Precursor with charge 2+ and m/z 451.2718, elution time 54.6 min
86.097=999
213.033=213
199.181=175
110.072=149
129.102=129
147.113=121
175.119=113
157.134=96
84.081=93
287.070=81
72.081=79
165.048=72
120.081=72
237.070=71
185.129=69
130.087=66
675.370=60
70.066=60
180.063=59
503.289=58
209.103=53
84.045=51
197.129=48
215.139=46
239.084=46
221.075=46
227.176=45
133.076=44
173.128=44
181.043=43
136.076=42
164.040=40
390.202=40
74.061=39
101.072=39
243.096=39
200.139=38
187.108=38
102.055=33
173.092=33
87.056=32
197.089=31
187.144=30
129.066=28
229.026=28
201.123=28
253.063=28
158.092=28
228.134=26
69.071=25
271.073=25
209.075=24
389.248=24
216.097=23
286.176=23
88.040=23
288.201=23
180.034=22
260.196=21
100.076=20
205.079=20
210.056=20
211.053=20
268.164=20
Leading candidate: LLTAINEK
Match confidence: fairly confident, 90%
Modifications: none
Chemical formula: C40H72N10O13
Calculated mass: 900.5280 Da
Precursor error: +1.1 ppm
Share of listed intensity explained: 46%
Backbone bonds with an ion: 4 of 7
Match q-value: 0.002
Source protein: E3 ubiquitin-protein ligase hecd-1 (hecd-1, V6CLA2)
Residues: 2636-2643
Order not fixed by the main ion series: T3-A4, N6-E7
Ion assignments: 74.061 (immonium T), 84.045 (immonium E-H2O), 84.081 (immonium K-NH3), 86.097 (immonium L/I), 87.056 (immonium N), 102.055 (immonium E), 129.102 (y1-H2O), 130.087 (y1-NH3), 147.113 (y1), 199.181 (a2), 227.176 (b2), 268.164 (int LTA-H2O), 286.176 (int LTA), 390.202 (y3), 503.289 (y4), 675.370 (y6)

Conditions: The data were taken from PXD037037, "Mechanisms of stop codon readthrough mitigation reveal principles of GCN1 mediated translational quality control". Species in the dataset: Caenorhabditis elegans and Homo sapiens. Digestion: trypsin. Spectra from Q Exactive HF, fragmentation method HCD.